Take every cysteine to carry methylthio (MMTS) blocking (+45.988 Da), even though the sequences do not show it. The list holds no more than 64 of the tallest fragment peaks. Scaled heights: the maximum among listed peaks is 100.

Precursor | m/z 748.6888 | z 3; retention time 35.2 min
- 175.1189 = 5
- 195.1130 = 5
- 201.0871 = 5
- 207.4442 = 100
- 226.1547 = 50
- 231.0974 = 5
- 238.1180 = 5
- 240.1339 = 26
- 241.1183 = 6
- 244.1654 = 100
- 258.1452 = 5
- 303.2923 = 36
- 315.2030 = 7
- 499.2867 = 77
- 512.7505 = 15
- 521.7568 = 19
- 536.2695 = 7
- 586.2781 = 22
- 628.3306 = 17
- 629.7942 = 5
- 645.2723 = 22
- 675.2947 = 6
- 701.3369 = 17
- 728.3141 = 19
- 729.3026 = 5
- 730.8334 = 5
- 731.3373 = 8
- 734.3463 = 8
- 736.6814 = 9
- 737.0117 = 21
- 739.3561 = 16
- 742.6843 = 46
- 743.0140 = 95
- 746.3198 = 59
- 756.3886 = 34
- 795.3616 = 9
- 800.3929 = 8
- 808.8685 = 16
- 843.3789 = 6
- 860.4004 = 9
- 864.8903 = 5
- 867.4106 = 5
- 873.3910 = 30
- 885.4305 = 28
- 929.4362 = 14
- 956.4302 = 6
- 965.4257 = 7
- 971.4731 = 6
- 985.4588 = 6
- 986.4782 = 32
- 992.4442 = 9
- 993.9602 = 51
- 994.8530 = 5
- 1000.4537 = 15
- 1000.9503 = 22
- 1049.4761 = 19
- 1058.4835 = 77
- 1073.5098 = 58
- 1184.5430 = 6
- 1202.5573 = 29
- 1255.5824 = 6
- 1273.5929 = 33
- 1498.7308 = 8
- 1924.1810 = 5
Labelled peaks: 244.17 -> y2 +PK, 315.20 -> y3 +A, 499.29 -> y5 +PS, 628.33 -> y6 +E, 756.39 -> y7 +Q, 885.43 -> y8 +E, 986.48 -> y9 +T, 1073.51 -> y10 +S, 1202.56 -> y11 +E, 1273.59 -> y12 +A, 1498.73 -> y14 +PK, 800.39 -> y15++ +T, 929.44 -> y17++ +EE, 993.96 -> y18++ +E, 1058.48 -> y19++ +E, 258.15 -> b2 +KE, 645.27 -> b5 +EEE, 746.32 -> b6 +T, 843.38 -> b7 +P, 971.47 -> b8 +K, 521.76 -> b9++ +A, 586.28 -> b10++ +E, 629.79 -> b11++ +S, 808.87 -> b14++ +TEQ, 873.39 -> b15++ +E, 965.43 -> b17++ +PS, 1000.95 -> b18++ +A, 1049.48 -> b19++ +P, 226.15 -> y2-H2O, 739.36 -> y7-NH3, 1184.54 -> y11-H2O, 1255.58 -> y12-H2O, 240.13 -> b2-H2O, 241.12 -> b2-NH3, 728.31 -> b6-H2O, 512.75 -> b9-H2O++, 956.43 -> b17-H2O++, 992.44 -> b18-NH3++, 742.68 -> parent-H2O+++, 743.01 -> parent-NH3+++, 201.09 -> AE internal, 231.10 -> ET internal
Proposed peptide: KEEEETPKAESTEQEPSAPK
How sure: 99%
Mods: none
Calculated monoisotopic mass: 2243.0441 Da
Bonds covered: 17 of 19
Protein's organism: Mus musculus
Measured neutral mass: 2243.045 Da
Residues the ladder does not order: P16-S17

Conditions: The biological material was derived from Mus musculus. Sample conditions: strain: TSGFP trophoblast stem cell line; material: trophoblast stem cells; genotype: Tbl1x-3xFlag overexpression; treatment: PD0325901; dose: 3 µM; extract: anti-FLAG co-immunoprecipitation of nuclear extract, on-bead digest; method: Q Exactive HF. The enzyme used for digestion was trypsin. The data were collected using HCD fragmentation.